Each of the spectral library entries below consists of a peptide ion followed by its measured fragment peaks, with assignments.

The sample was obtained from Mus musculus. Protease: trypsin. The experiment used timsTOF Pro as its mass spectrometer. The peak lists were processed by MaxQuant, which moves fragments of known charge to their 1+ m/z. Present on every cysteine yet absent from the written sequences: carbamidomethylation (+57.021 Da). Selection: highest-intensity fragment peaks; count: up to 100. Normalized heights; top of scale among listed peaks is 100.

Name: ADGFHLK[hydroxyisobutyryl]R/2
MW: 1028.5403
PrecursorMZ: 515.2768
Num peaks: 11
389.250 2 y2
500.221 3
502.333 4 y3
630.356 3
639.393 11 y4
786.451 2
843.484 13 y6
855.437 2 b7
958.507 7 y7
1011.531 5
1029.546 100 prec
How sure: 0.90

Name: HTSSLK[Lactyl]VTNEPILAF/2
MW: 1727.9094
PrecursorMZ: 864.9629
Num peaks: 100
237.120 2 y2
324.225 9 int. PIL
340.193 2
350.205 9 y3
351.136 2
362.193 2
384.151 3
387.203 3
395.261 6 int. PILA
401.215 2
416.213 2
448.187 2
454.230 4 int. NEPI
454.742 5 b8-H2O 2+
456.284 2
458.268 2
463.217 3
468.200 3
482.303 2
495.187 4
513.197 8
526.259 6 b5
527.274 3
541.265 6
555.277 6
556.355 2
560.343 32 y5
567.307 4
577.270 3
598.287 7
610.360 2
616.305 3
626.282 21
638.356 6
667.370 2
671.357 2
676.361 4
677.372 5
681.378 3
689.386 7 y6
698.379 4 a6
726.375 18 b6
732.903 5
737.902 4 b13-H2O 2+
740.406 4
752.353 3
752.430 4
773.923 5
774.911 3
786.436 3
793.413 4
803.432 4 y7
825.444 52 b7
838.484 3
856.411 4
857.954 3
904.483 12 y8
908.423 10
908.489 5 b8-H2O
926.497 18 b8
932.921 4
939.439 2
948.450 2
989.958 2
997.523 2
1009.566 2
1022.528 3 b9-H2O
1040.532 11 b9
1046.524 2
1049.603 3
1054.518 12
1089.173 2
1104.551 55
1106.555 3
1123.320 2
1146.092 2
1154.580 2
1169.578 100 b10
1169.838 2
1183.678 3
1241.599 3
1249.615 21 b11-NH3
1266.627 55 b11
1316.663 4
1316.738 2 y11
1334.713 10
1343.682 7
1362.693 12 b12-NH3
1379.718 96 b12
1387.694 2
1445.784 3
1456.753 13
1465.773 8
1476.781 16
1492.795 63 b13
1517.832 4
1536.836 13
1563.837 66 b14
1708.867 5
1730.837 69
How sure: 0.90